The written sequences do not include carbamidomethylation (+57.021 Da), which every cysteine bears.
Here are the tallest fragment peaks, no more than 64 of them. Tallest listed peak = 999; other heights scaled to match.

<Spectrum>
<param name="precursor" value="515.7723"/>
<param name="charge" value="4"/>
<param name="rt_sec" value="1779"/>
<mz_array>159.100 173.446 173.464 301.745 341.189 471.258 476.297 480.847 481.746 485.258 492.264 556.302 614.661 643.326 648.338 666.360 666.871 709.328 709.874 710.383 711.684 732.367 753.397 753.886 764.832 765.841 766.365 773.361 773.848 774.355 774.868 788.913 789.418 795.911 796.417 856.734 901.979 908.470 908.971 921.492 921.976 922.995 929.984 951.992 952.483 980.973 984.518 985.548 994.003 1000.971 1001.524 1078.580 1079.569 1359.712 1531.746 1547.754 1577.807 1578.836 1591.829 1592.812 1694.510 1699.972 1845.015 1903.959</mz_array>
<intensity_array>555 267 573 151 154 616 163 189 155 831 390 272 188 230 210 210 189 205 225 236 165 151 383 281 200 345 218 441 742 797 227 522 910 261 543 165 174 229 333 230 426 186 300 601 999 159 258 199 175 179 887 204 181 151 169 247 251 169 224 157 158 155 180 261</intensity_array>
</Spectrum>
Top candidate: TTGPPDPPRAARPSSAAPASR - 99%
Molecular formula: C86H142N30O29
Theoretical neutral mass: 2059.0559 Da
Explained intensity: 39%
Bond coverage: 10 of 20
Organism: Mus musculus
Order taken from the database: G3-P5, D6-A11, R12-P13, A17-A19
Fragment annotation: 159.100 z1 | 471.258 c5 | 485.258 z5 | 492.264 z10++ | 556.302 z6 | 614.661 z19+++ | 643.326 z7 | 648.338 z20+++ | 666.360 c13++ | 709.874 c14++ | 753.397 c15++ | 788.913 c16++ | 789.418 c16++ iso1 | 795.911 z16++ | 908.470 c19++ | 908.971 c19++ iso1 | 921.492 z19++ | 951.992 c20++ | 984.518 z10+H | 1078.580 c11 | 1591.829 z16+H

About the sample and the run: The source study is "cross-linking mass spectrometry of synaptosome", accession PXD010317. Derived from Mus musculus. Conditions of this sample: run type: fraction series; strain: C57BL/6; material: cerebellum; extract: synaptosome fraction; treatment: DSSO cross-linking; fraction: SCX fraction 17. Proteins were cut into peptides with trypsin. Acquisition: ETD on LTQ Orbitrap Elite.